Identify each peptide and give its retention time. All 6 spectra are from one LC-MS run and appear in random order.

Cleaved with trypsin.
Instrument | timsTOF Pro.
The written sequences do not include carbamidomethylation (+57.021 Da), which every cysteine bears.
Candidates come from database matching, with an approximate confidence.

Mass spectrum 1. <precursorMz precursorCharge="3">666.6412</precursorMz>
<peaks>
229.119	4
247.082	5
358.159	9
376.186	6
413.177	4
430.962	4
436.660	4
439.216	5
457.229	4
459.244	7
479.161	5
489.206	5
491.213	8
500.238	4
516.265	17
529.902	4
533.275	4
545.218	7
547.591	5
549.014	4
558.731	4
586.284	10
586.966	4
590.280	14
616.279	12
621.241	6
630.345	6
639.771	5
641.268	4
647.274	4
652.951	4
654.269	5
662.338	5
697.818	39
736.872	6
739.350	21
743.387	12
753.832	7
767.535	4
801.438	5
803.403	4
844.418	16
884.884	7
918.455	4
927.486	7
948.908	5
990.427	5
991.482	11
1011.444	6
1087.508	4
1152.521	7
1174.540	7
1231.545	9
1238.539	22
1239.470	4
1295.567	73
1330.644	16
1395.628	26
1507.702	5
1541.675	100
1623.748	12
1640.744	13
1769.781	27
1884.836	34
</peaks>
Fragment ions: 459.244 y3, 516.265 y4, 743.387 y6, 991.482 y8, 1238.539 y10, 1295.567 y11, 697.818 y12^2+, 1541.675 y13, 1640.744 y14, 547.591 y14^3+, 1769.781 y15, 1884.836 y16, 229.119 b2, 358.159 b3, 457.229 b4, 1087.508 y9-CH4SO, 1174.540 y10-CH4SO, 639.771 y11-NH3^2+, 1623.748 y14-NH3, 439.216 b4-H2O, 586.284 b5-H2O, 376.186 int(EVF), 491.213 int(DEVF)
Call: IDEVFVGSCM[+15.9949]TNIGHFR (very strong, 99%)
tR = 55.9 min

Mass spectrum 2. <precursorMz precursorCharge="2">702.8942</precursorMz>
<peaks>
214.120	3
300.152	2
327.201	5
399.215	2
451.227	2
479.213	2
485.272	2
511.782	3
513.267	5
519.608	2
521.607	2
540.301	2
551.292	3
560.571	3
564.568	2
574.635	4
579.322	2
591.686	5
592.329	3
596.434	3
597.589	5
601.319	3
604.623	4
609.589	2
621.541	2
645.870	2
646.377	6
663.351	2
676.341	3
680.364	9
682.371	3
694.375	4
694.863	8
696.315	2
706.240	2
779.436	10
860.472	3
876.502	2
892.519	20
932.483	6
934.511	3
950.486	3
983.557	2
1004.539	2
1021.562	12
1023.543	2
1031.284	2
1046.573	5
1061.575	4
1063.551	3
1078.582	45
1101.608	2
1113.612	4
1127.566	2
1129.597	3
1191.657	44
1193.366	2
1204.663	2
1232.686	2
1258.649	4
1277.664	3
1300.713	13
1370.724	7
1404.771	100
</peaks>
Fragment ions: 579.322 y4, 680.364 y5, 779.436 y6, 892.519 y7, 1021.562 y8, 1078.582 y9, 1191.657 y10, 645.870 y11^2+, 214.120 b2, 327.201 b3, 513.267 b5, 1004.539 y8-NH3, 485.272 a5, 694.375 prec-NH3^2+, 1404.771 prec, 300.152 int(IGE)
Call: NVIGEIVTRFEK (very strong, 99%)
tR = 69.3 min

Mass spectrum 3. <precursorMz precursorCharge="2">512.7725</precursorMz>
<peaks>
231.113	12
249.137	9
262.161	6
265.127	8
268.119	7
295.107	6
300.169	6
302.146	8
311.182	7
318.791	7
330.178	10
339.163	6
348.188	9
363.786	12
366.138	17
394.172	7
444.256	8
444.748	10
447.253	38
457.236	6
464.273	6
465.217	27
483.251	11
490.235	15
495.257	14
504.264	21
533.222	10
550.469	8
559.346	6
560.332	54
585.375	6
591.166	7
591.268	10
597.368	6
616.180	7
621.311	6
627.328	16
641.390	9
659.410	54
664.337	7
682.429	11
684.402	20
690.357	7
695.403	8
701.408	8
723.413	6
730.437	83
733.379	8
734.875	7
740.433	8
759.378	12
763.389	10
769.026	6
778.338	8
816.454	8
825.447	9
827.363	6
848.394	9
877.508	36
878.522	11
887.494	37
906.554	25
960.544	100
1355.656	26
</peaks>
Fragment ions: 348.188 y4, 447.253 y5, 560.332 y6, 659.410 y7, 730.437 y8, 877.508 y9, 295.107 b2, 465.217 b4, 330.178 y4-H2O, 641.390 y7-H2O, 231.113 b2-CH4SO, 302.146 b3-CH4SO, 504.264 prec-NH3^2+
Call: M[+15.9949]FAVIVSGGK (very strong, 99%)
tR = 38.2 min

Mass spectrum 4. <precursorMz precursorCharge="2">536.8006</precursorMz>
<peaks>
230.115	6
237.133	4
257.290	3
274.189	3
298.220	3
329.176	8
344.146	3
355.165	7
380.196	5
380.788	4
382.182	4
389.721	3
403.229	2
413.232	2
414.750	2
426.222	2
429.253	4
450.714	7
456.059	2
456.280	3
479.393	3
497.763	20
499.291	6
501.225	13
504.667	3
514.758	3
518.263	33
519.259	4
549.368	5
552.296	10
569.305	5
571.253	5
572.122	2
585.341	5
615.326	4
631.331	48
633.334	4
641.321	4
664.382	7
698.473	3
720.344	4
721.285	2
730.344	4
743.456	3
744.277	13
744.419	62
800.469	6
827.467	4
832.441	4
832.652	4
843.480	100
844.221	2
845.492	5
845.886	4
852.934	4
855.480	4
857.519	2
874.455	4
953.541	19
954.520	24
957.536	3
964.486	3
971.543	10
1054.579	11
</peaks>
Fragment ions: 274.189 y2, 403.229 y3, 518.263 y4, 631.331 y5, 744.419 y6, 843.480 y7, 971.543 y8, 230.115 b2, 329.176 b3, 501.225 y4-NH3, 953.541 y8-H2O, 954.520 y8-NH3
Call: TQVLLDEVR (very strong, 99%)
tR = 41.9 min

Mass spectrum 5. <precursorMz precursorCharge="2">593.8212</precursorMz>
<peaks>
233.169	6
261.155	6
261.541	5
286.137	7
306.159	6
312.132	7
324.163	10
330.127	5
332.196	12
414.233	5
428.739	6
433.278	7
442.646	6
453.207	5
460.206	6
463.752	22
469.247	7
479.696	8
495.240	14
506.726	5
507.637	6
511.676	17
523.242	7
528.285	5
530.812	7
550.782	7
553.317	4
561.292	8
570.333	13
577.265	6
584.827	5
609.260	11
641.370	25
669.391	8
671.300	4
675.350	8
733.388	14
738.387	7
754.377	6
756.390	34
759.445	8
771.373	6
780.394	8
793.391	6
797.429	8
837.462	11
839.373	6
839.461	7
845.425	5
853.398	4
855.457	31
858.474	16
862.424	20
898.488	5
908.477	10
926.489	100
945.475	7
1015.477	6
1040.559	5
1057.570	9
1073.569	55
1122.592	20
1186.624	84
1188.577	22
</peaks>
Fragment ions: 433.278 y4, 570.333 y5, 641.370 y6, 756.390 y7, 855.457 y8, 926.489 y9, 463.752 y9^2+, 1073.569 y10, 261.155 b2, 332.196 b3, 754.377 b7, 1040.559 b10, 553.317 y5-NH3, 738.387 y7-H2O, 837.462 y8-H2O, 908.477 y9-H2O, 528.285 b5-H2O, 233.169 a2, 584.827 prec-H2O^2+, 286.137 int(AVD)
Call: IFAVDAHTGKK (strong, 90%)
tR = 13.0 min

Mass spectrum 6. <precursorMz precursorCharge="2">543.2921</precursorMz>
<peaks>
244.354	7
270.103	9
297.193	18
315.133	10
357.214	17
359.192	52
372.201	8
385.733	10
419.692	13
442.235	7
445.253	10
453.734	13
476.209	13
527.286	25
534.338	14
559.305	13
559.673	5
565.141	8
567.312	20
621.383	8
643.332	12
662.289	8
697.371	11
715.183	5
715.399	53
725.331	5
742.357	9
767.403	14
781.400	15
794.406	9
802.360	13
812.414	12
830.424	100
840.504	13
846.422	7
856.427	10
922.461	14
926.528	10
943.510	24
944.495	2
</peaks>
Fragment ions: 359.192 y3, 559.305 y5, 715.399 y7, 830.424 y8, 943.510 y9, 527.286 b6, 812.414 y8-H2O, 357.214 int(GVTV)
Call: AALDGVTVPDK (very strong, 99%)
tR = 39.1 min